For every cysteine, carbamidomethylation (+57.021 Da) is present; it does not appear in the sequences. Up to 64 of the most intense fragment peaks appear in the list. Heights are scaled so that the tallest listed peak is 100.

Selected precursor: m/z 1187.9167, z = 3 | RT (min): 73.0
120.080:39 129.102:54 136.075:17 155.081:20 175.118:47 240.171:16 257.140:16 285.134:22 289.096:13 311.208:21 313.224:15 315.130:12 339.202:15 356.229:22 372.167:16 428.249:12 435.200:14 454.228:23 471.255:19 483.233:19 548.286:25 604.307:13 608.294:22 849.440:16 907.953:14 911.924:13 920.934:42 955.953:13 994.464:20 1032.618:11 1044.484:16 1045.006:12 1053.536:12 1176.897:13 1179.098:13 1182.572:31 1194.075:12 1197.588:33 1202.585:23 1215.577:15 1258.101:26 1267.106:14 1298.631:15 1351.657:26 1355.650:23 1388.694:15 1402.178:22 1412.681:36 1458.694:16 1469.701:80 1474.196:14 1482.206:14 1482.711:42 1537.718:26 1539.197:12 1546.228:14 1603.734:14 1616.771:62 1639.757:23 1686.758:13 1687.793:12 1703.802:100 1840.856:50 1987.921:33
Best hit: [Carbamyl]-KLADQCTGLQGFLVFHSFGGGTGSGFTSLLMER (near certain, 99%)
Modified residues: carbamylation on the N-terminus
Formula: C157H241N43O48S2
Precursor error: +2.9 ppm
Explained intensity: 73%
Bonds covered: 21 of 32
Observed mass: 3560.728 Da
Order not shown by the fragments: K1-A3, G8-Q10, F12-V14, G23-S24, G25-F26, T27-L29, M31-E32
Fragment annotation: {"120.08": "imm F", "175.12": "y1", "257.14": "internal FH-CO", "285.13": "internal FH", "289.10": "internal QC", "315.13": "internal ADQ", "339.20": "b3-NH3", "356.23": "b3", "372.17": "internal FHS", "435.20": "y3", "454.23": "b4-NH3", "471.26": "b4", "548.29": "y4", "608.29": "b11^2", "849.44": "y7", "911.92": "y18-H2O^2", "920.93": "y18^2", "994.46": "y19^2", "1053.54": "y9", "1194.08": "y23-NH3^2", "1197.59": "y11", "1202.59": "y23^2", "1215.58": "b11", "1258.10": "y24-NH3^2", "1298.63": "y12", "1351.66": "y26^2", "1355.65": "y13", "1402.18": "y27^2", "1412.68": "y14", "1458.69": "b13-NH3", "1469.70": "y15", "1482.21": "y28^2", "1482.71": "y28^2 13C", "1537.72": "y29-NH3^2", "1546.23": "y29^2", "1603.73": "y30^2", "1616.77": "y16", "1686.76": "y17-NH3", "1703.80": "y17", "1840.86": "y18", "1987.92": "y19"}

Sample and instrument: Organism of origin: Homo sapiens. The sample: clinical group: histologically normal; time: fetal; material: testis; extract: basic reversed-phase peptide fractionation; method: basic reversed-phase fractionation, LTQ Orbitrap Elite; fraction: 07. Digestion of the proteins employed trypsin. Fragmentation | HCD.